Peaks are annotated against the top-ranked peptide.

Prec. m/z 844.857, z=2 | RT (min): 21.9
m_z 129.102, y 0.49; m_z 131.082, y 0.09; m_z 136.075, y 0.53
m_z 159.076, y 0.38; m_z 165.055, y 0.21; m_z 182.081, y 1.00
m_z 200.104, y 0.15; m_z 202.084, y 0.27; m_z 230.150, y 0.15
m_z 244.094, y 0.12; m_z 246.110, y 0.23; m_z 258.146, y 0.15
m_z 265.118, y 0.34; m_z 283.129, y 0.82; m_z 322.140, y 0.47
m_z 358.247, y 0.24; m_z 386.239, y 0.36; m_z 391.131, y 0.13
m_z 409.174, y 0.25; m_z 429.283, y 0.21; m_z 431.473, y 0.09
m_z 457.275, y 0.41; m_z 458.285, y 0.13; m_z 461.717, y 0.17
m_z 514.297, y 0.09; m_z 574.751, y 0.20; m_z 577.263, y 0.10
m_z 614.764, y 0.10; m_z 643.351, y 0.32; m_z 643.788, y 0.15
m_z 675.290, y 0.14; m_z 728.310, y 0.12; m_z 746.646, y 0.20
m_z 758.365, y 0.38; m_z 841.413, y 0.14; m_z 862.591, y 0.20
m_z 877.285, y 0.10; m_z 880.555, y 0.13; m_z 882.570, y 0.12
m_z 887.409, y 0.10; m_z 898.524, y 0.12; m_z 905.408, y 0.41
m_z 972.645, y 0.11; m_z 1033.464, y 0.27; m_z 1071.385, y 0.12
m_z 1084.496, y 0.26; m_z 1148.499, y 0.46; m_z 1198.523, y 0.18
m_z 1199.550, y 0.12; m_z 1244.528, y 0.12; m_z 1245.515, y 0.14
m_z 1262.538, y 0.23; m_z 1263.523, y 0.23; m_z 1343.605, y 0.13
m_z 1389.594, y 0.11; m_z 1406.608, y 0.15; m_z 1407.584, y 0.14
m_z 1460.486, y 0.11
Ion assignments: 182.08 y1, 283.13 y2, 230.15 b2, 386.24 b4, 457.28 b5, 514.30 b6, 643.35 b7, 758.37 b8, 905.41 b9, 1033.46 b10, 1148.50 b11, 574.75 b11^2, 1262.54 b12, 675.29 b13^2, 1406.61 b14, 265.12 y2-H2O, 322.14 y3-H2O, 409.17 y4-H2O, 887.41 b9-H2O, 1084.50 b11-CH4SO, 1244.53 b12-H2O, 1245.52 b12-NH3, 358.25 a4, 429.28 a5, 131.08 internal-TG-CO, 159.08 internal-TG, 202.08 internal-NS, 244.09 internal-QD, 246.11 internal-SGT, 258.15 internal-TGV, 391.13 internal-DM[Oxidation]Q, 136.08 imm(Y)
Top hit: KTGVAGEDM[Oxidation]QDNSGTY - 0.99
Formula: C67H105N19O30S
Monoisotopic mass: 1687.6995 Da
Intensity explained: 70%
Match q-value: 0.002
Protein: Protein kinase C delta type (PRKCD, Q05655)
Protein positions: 319-334
Organism: Homo sapiens
Observed mass: 1687.699 Da
Termini: one end was not made by the enzyme

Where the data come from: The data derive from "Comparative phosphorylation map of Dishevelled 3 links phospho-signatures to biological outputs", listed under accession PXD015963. The origin of the sample is Homo sapiens. Conditions of this sample: strain: HEK293T; material: cells, anti-FLAG immunoprecipitate (DVL3 gel band); genotype: FLAG-DVL3 overexpression; treatment: PKCδ co-expression; extract: TiO2 phosphopeptide enrichment. Proteins were cut into peptides with trypsin. How were the spectra acquired? On LTQ Orbitrap Elite, using HCD.